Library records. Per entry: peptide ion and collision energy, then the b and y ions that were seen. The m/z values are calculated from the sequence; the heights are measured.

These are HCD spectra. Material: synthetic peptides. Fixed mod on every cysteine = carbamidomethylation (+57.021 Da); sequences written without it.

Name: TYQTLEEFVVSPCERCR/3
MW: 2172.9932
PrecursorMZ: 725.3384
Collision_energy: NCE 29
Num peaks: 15
175.119 8 y1
265.118 14 b2
393.177 5 b3
482.708 6 y7^2+
494.225 4 b4
532.242 8 y8^2+
581.776 6 y9^2+
655.311 26 y10^2+
719.832 32 y11^2+
784.353 66 y12^2+
840.895 45 y13^2+
891.419 100 y14^2+
955.448 85 y15^2+
964.409 2 y7
1036.980 6 y16^2+

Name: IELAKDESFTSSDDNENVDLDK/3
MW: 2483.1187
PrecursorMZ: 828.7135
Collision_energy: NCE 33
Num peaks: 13
147.113 49 y1
243.134 100 b2
262.140 54 y2
356.218 36 b3
375.224 29 y3
490.251 76 y4
703.362 41 y6
832.405 33 y7
946.448 31 y8
1061.475 42 y9
1176.501 24 y10
1263.534 21 y11
1350.566 28 y12

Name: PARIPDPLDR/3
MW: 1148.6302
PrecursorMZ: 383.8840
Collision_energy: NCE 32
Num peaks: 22
163.103 3 b3^2+
169.097 2 b2
175.119 32 y1
219.645 5 b4^2+
250.645 12 y4^2+
268.171 3 b5^2+
290.146 12 y2
325.198 22 b3
325.685 26 b6^2+
356.685 1 y6^2+
374.211 1 b7^2+
403.230 22 y3
413.227 1 y7^2+
438.282 20 b4
491.277 3 y8^2+
500.283 100 y4
526.796 20 y9^2+
615.310 3 y5
650.362 19 b6
712.362 4 y6
747.415 1 b7
825.446 1 y7

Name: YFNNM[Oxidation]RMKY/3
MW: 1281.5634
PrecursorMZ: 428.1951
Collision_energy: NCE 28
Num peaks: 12
182.081 19 y1
310.176 5 y2
311.139 6 b2
429.702 9 y6^2+
441.217 2 y3
486.723 67 y7^2+
551.252 3 b8^2+
560.257 100 y8^2+
597.318 2 y4
744.353 4 y5
858.396 7 y6
972.439 2 y7

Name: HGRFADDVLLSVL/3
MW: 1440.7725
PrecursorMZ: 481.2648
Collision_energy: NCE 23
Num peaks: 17
132.102 48 y1
231.170 13 y2
318.202 2 y3
342.664 1 b6^2+
400.178 11 b7^2+
449.712 45 b8^2+
506.254 100 b9^2+
562.796 58 b10^2+
606.312 67 b11^2+
655.846 3 b12^2+
684.321 1 b6
799.348 3 b7
898.417 10 b8
1011.501 11 b9
1124.585 1 b10
1211.617 1 b11
1310.685 1 b12

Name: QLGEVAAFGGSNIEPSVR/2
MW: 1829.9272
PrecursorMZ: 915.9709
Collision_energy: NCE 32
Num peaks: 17
175.119 18 y1
242.150 27 b2
299.171 13 b3
428.214 22 b4
458.272 92 y4
587.315 12 y5
598.320 5 b6
669.357 4 b7
814.442 6 y7
901.474 13 y8
958.495 26 y9
1015.517 100 y10
1162.585 86 y11
1233.622 65 y12
1304.659 93 y13
1403.728 24 y14
1589.792 23 y16

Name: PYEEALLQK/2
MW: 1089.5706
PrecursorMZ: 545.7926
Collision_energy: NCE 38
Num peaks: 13
147.113 100 y1
261.123 45 b2
275.171 39 y2
388.255 35 y3
390.166 37 b3
501.340 11 y4
519.209 13 b4
572.377 12 y5
590.246 36 b5
701.419 16 y6
703.330 11 b6
830.462 29 y7
993.525 29 y8